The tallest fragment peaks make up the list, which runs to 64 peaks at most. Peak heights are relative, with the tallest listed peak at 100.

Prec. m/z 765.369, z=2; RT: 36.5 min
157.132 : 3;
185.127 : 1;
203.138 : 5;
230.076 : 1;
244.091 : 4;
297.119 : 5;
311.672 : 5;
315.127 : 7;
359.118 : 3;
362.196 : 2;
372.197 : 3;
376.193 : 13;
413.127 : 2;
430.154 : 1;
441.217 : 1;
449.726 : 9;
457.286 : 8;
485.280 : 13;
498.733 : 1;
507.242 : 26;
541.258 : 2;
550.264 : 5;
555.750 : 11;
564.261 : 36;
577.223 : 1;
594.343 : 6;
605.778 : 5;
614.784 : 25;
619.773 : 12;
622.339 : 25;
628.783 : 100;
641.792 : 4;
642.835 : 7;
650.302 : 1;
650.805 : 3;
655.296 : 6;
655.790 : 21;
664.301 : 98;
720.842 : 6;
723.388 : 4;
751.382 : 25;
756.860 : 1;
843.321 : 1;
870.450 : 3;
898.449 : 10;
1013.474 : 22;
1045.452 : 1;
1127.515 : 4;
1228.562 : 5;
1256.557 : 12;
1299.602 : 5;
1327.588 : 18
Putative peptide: RTNLHEFDNEALA 0.99
PTMs: none
Calculated mass: 1528.7270 Da
Share of listed intensity explained: 89%
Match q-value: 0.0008
Protein match: SUPPRESSOR-OF-WHITE-APRICOT/SURP RNA-binding domain containing protein 1 (SWAP1, O49570)
Residues: 341-353
Specificity: one end was not made by the enzyme
Order taken from the database: R1-N3
What each peak is:
mz,ion
185.127,y2-H2O
203.138,y2
230.076,int(DN)
244.091,int(NE)
297.119,int(NEA-H2O)
315.127,int(NEA)
359.118,int(DNE)
372.197,b3
376.193,b6(2+)
430.154,int(DNEA)
441.217,b7-NH3(2+)
449.726,b7(2+)
457.286,a4
485.280,b4
507.242,b8(2+)
555.750,b9-NH3(2+)
564.261,b9(2+)
594.343,a5
619.773,b10-H2O(2+)
622.339,b5
628.783,b10(2+)
655.296,b11-H2O(2+)
655.790,b11-NH3(2+)
664.301,b11(2+)
720.842,b12(2+)
723.388,a6
751.382,b6
756.860,parent-NH3(2+)
870.450,a7
898.449,b7
1013.474,b8
1045.452,y9
1127.515,b9
1228.562,a10
1256.557,b10
1299.602,a11
1327.588,b11

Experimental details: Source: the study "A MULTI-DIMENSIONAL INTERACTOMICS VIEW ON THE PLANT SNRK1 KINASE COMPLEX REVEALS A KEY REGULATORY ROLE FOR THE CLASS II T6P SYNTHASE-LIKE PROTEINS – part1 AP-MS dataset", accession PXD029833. organism=Arabidopsis thaliana. Digested with trypsin.